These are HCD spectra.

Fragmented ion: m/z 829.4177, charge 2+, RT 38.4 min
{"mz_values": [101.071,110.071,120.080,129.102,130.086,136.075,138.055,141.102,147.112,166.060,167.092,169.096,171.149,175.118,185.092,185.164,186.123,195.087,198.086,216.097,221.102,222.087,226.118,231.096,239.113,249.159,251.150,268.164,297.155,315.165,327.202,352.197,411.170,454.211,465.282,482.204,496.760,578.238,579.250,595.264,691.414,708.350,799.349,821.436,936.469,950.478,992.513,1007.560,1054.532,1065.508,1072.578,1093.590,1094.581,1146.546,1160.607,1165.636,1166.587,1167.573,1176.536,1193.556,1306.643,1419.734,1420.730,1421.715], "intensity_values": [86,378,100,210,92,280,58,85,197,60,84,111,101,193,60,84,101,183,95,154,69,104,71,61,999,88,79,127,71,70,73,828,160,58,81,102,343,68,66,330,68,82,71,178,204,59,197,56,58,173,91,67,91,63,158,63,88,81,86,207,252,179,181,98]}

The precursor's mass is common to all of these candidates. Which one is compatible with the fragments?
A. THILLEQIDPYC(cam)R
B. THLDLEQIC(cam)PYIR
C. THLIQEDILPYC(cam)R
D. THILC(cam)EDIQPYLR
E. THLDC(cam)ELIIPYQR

C: THLIQEDILPYC(cam)R.

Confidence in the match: very high, 99%
Assigned peaks: y1 = 175.12, y4 = 595.26, y5 = 708.35, y6 = 821.44, y7 = 936.47, y8 = 1065.51, y9 = 1193.56, y10 = 1306.64, y11 = 1419.73, b2 = 239.11, b3 = 352.20, b4 = 465.28, b8 = 950.48, y4-NH3 = 578.24, y9-NH3 = 1176.54, b2-H2O = 221.10, internal HL = 251.15, immonium Q = 101.07, immonium H = 110.07, immonium Y = 136.08, y11 13C = 1420.73